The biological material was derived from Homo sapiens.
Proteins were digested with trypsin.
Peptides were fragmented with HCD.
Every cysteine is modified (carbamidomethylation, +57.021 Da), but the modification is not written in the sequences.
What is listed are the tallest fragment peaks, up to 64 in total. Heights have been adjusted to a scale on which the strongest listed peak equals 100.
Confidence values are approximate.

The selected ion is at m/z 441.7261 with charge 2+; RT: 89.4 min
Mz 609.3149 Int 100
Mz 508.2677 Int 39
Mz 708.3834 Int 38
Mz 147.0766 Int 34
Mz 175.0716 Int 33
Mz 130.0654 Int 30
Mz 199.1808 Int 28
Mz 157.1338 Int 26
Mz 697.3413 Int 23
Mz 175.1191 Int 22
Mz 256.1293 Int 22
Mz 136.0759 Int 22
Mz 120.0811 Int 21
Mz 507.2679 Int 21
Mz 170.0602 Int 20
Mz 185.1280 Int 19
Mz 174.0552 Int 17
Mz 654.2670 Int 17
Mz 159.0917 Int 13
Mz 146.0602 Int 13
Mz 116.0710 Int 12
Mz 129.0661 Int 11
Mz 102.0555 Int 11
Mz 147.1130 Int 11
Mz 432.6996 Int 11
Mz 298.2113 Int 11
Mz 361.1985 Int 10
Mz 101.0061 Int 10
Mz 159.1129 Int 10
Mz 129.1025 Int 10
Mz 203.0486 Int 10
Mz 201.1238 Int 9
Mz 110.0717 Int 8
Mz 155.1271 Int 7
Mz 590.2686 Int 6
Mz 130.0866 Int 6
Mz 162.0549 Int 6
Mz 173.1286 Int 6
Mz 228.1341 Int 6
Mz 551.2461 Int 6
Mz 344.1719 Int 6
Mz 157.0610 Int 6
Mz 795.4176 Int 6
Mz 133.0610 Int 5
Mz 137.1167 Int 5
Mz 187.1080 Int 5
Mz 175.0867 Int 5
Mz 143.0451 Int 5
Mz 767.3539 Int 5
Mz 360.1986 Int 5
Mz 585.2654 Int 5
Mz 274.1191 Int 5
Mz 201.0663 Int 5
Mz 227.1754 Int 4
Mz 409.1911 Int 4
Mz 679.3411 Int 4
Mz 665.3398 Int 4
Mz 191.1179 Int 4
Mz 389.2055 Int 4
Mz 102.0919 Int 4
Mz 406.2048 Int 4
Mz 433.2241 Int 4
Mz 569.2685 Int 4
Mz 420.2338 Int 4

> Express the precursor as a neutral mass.
Subtract 1.00728 from the m/z and multiply the result by 2: 881.438 Da.

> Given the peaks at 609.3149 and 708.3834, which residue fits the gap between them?
The interval measures 99.0685 and matches valine (V), residue mass 99.0684.

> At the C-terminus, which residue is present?
R = arginine.

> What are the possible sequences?
SSVTFWR (confidence 0.99)

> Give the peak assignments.
120.0811 [immonium F] | 147.0766 [a2] | 157.0610 [b2-H2O] | 159.0917 [immonium W] | 159.1129 [internal-SV-CO] | 173.1286 [internal-VT-CO] | 175.0716 [b2] | 175.1191 [y1] | 187.1080 [internal-SV] | 201.1238 [internal-VT] | 256.1293 [b3-H2O] | 344.1719 [y2-NH3] | 361.1985 [y2] | 389.2055 [y6-H2O(2+)] | 508.2677 [y3] | 609.3149 [y4] | 708.3834 [y5] | 795.4176 [y6]

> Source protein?
Sterol regulatory element-binding protein 2 (SREBF2, Q12772), residues 570 to 576.